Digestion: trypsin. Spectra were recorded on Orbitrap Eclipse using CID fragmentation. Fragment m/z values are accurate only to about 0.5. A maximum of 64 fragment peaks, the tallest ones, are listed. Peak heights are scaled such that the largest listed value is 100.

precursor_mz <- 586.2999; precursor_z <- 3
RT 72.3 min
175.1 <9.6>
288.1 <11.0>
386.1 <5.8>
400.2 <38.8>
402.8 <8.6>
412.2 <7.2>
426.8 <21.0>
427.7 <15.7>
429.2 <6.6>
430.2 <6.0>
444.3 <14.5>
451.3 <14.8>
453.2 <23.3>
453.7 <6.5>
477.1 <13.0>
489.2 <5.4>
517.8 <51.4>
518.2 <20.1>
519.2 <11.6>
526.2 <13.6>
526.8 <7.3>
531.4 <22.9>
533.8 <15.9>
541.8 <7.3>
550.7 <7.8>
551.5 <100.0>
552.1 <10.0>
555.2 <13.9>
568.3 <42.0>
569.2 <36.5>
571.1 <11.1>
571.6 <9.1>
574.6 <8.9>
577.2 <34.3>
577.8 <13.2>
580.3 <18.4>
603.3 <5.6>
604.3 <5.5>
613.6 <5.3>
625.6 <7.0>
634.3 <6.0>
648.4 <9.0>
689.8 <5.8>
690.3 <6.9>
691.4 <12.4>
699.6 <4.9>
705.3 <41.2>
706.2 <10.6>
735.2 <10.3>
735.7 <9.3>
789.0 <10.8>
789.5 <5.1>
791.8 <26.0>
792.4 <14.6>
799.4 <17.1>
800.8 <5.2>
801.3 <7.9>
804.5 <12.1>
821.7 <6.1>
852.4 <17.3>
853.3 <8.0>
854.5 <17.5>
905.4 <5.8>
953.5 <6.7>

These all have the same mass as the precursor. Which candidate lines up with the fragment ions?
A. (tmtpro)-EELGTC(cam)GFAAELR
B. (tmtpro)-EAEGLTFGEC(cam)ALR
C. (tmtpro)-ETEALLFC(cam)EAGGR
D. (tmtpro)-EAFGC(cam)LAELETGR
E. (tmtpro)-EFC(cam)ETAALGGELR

Answer: B
Ion types: b and y; matched: 3 for A, 14 for B, 3 for C, 3 for D and 4 for E.

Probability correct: 99%
Fragment matches:
y1: 175.1
y2: 288.1
y7²⁺: 426.8
b6-H2O²⁺: 444.3
b6²⁺: 453.2
y8²⁺ or a2: 477.1
b7-H2O²⁺: 517.8
b7²⁺: 526.8
y9²⁺: 533.8
b8²⁺: 555.2
parent-H2O³⁺: 580.3
b3: 634.3
y5: 648.4
b4: 691.4
y6: 705.3
y6+i: 706.2
b11²⁺: 735.2
b12²⁺: 791.8
b5: 804.5
y7: 852.4
y7+i: 853.3
b6: 905.4
y8: 953.5